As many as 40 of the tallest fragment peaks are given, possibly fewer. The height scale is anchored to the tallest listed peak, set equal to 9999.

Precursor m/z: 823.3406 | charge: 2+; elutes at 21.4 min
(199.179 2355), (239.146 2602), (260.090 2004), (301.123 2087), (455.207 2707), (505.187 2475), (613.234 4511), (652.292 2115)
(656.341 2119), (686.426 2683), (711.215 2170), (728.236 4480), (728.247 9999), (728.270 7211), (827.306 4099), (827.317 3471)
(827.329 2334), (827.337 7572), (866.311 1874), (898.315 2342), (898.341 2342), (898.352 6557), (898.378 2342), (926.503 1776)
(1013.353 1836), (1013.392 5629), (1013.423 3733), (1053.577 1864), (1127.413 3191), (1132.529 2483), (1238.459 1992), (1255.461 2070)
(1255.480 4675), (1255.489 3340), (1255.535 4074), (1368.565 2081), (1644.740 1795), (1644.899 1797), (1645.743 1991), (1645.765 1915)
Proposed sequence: [-17.0265]-QNFCHDVADNQIDSG (99%)
Modified residues: cyclisation to pyroglutamate on the N-terminus | Formula: C67H96N20O27S | Share of listed intensity explained: 31% | Cleavages seen: 6 of 14 | Protein: Golgi apparatus protein 1 (GLG1, Q92896) | Residues: 701-715 | Observed mass: 1644.667 Da | Stretches of unproven order: Q1-D6, D9-N10, D13-G15
Fragment matches: 260.090 y3-H2O | 711.215 b6-NH3 | 728.247 b6 | 827.317 b7 | 898.352 b8 | 1127.413 b10 | 1238.459 b11-NH3 | 1255.480 b11 | 1255.489 y12-H2O | 1368.565 b12

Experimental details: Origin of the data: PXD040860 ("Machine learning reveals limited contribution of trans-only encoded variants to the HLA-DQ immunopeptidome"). The biological material was derived from Homo sapiens. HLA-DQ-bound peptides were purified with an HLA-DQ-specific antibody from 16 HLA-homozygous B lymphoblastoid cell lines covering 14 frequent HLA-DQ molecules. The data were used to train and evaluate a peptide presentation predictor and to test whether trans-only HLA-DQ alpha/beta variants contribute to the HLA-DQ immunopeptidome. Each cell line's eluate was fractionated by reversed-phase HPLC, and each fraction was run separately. Sample conditions: run type: fraction series; strain: IHW09063; material: HLA-homozygous B lymphoblastoid cells; medium: RPMI with 15% fetal bovine serum and sodium pyruvate; extract: HLA-DQ-bound peptides (SPVL3 antibody affinity eluate); fraction: RP-HPLC fraction 20. Take into account that no protease digestion was applied to these peptides. Instrument = TripleTOF 5600.